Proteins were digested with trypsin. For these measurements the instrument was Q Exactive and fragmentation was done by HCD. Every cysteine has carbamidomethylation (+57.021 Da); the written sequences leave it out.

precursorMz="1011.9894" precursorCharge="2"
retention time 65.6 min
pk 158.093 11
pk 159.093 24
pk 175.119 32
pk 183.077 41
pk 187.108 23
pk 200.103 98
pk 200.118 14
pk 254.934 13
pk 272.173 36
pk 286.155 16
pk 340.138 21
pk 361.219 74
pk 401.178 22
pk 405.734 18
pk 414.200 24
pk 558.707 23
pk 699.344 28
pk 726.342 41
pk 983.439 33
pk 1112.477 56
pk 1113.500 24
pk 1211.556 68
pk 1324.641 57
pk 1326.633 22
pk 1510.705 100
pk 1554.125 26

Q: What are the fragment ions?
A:
158.093 → y1-NH3
159.093 → immonium W
175.119 → y1
183.077 → b2-NH3
187.108 → int(SV)
200.103 → b2
286.155 → int(VW)
361.219 → y3
414.200 → b4
699.344 → b6
726.342 → y6
983.439 → y8
1112.477 → y9
1211.556 → y10
1324.641 → y11
1510.705 → y12

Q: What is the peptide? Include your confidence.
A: AQVDVWIVEQESYDSVR (very strong, 99%)

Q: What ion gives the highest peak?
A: For m/z 1510.705, the assignment is y12: the last 12 residues (WIVEQESYDSVR), charge 1+.

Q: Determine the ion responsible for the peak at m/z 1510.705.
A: Identity of m/z 1510.705: y12 - the last 12 residues (WIVEQESYDSVR), charge 1+.